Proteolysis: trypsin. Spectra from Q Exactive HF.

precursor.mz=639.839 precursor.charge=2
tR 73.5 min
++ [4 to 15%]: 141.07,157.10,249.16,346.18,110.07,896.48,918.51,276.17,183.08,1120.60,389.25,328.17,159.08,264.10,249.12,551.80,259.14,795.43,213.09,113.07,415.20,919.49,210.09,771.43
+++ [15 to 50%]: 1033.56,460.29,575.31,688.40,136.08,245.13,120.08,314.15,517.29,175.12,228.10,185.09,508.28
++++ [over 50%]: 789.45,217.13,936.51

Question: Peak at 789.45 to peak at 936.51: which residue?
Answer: The residue matching the gap of 147.06 is phenylalanine (F), residue mass 147.07.

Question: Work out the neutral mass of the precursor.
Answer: 1277.663 Da, from (m/z − 1.00728) × 2.

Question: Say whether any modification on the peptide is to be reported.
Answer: None to report.

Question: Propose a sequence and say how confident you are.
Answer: GTSPFTLDALTR (confidence 99%)

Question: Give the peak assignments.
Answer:
  120.08 imm(F)
  141.07 b2-H2O
  157.10 int SP-CO
  159.08 b2
  175.12 y1
  185.09 int SP
  217.13 int PF-CO
  228.10 b3-H2O
  245.13 int PF
  249.12 int FT
  259.14 y2-NH3
  276.17 y2
  328.17 int PFT-H2O
  346.18 int PFT
  389.25 y3
  460.29 y4
  508.28 y9-H2O^2
  517.29 y9^2
  551.80 y10-H2O^2
  575.31 y5
  688.40 y6
  771.43 y7-H2O
  789.45 y7
  918.51 y8-H2O
  919.49 y8-NH3
  936.51 y8
  1033.56 y9
  1120.60 y10

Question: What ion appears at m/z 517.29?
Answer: What appears at m/z 517.29 is y9^2, namely the last 9 residues (PFTLDALTR), charge 2+.

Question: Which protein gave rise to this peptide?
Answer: Uncharacterized protein (DPMN_064730, A0A9D4CCR3), residues 240 to 251.